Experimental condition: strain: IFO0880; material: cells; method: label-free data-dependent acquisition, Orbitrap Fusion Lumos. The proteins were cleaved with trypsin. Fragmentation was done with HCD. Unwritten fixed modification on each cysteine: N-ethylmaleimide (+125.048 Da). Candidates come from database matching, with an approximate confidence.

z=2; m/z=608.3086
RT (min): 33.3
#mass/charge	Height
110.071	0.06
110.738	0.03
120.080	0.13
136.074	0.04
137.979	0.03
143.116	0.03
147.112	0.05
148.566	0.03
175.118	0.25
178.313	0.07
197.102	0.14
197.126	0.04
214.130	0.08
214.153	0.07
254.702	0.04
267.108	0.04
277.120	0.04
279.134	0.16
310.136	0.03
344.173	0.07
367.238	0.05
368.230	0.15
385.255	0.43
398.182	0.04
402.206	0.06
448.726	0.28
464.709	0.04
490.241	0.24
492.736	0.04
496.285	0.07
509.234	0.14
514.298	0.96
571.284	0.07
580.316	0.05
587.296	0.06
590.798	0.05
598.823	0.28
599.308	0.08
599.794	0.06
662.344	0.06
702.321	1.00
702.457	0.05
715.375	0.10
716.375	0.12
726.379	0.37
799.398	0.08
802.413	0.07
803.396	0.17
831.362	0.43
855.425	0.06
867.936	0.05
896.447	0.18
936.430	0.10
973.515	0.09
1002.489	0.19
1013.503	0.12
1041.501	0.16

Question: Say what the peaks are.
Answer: 175.12 is y1 +R; 385.26 is y3 +PI; 514.30 is y4 +E; 726.38 is y6 +PD; 855.43 is y7 +E; 1002.49 is y8 +F; 214.13 is b2 +GR; 490.24 is b4 +FE; 587.30 is b5 +P; 702.32 is b6 +D; 831.36 is b7 +E; 464.71 is b8^2+ +P; 1041.50 is b9 +I; 368.23 is y3-17; 496.29 is y4-18; 571.28 is y9-17^2+; 197.10 is b2-17; 344.17 is b3-17; 1013.50 is a9; 599.31 is p-18^2+; 599.79 is p-17^2+; 277.12 is int FE; 120.08 is imm. F

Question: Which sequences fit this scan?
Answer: {"GRFEPDEPIR": "99%"}

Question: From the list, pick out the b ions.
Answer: b2, b4, b5, b6, b7, b8 and b9.

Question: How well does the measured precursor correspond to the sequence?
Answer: The expected m/z is 608.3095, making the error -1.4 ppm.